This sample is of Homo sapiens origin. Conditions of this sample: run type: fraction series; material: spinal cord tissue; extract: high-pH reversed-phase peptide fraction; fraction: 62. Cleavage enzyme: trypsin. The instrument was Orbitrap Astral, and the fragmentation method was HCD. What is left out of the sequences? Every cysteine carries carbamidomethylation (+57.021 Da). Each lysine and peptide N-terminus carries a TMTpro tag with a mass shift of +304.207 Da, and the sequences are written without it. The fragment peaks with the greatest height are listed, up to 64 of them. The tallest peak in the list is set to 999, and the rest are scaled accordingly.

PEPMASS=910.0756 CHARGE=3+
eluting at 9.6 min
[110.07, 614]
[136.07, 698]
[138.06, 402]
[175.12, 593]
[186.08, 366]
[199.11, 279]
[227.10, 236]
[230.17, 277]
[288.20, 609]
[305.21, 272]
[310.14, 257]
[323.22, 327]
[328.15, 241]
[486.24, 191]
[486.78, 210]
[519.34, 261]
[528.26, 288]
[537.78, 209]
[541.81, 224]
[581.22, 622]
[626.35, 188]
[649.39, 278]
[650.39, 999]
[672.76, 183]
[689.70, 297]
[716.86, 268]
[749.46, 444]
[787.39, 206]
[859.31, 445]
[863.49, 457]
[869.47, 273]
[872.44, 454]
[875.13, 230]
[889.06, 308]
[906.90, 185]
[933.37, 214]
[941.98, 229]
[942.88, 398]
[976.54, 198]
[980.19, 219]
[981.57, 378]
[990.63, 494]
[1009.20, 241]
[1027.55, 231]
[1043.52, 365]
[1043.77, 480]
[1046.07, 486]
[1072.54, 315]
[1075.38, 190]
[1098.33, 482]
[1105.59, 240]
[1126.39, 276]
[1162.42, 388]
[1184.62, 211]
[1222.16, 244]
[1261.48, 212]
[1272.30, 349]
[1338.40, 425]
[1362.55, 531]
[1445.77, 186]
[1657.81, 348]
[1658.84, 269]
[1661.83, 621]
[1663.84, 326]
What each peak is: 136.07 -> Imm-Y; 175.12 -> y1; 305.21 -> intact tag; 310.14 -> internal PET-H2O; 328.15 -> internal PET; 519.34 -> b2; 581.22 -> y4; 650.39 -> b3; 672.76 -> y11-H2O^2; 749.46 -> b4; 859.31 -> y6; 863.49 -> b5; 933.37 -> y15^2; 1075.38 -> y8; 1162.42 -> y9; 1261.48 -> y10
Matches:
1. TIMVNYNPETVSTDYDMCDR | confident, 99%
Modified residues: only the fixed ones
Molecular formula: C108[13C]7H179N27[15N]2O41S3
Error: -3.7 ppm
Intensity explained: 30%
Cleavages seen: 10 of 19
Protein match: Multifunctional protein CAD (CAD, P27708)
Residues: 969-988
Precursor neutral mass: 2727.205 Da